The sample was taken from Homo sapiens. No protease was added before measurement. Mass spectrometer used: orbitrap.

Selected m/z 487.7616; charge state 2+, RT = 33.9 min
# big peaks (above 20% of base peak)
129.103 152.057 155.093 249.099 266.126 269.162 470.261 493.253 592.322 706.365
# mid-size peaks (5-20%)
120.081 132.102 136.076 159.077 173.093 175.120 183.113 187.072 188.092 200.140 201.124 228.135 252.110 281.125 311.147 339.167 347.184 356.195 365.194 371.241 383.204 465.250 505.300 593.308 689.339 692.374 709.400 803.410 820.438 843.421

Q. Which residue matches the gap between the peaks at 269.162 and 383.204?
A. The difference is 114.042, which corresponds to asparagine (N), residue mass 114.043.

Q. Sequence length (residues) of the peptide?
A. 8 residues in total.

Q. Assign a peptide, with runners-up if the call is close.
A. HQVQVNHI (prob. 99%)

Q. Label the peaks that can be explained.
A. y1 at 132.102 | y2 at 269.162 | y3 at 383.204 | y6 at 709.400 | b2 at 266.126 | b3 at 365.194 | b4 at 493.253 | b5 at 592.322 | b6 at 706.365 | b7 at 843.421 | y4-NH3 at 465.250 | y5-NH3 at 593.308 | y6-NH3 at 692.374 | y7-NH3 at 820.438 | b2-NH3 at 249.099 | b3-H2O at 347.184 | b6-NH3 at 689.339 | internal-QV-CO at 200.140 | internal-QV at 228.135 | internal-NH at 252.110 | internal-QVQ at 356.195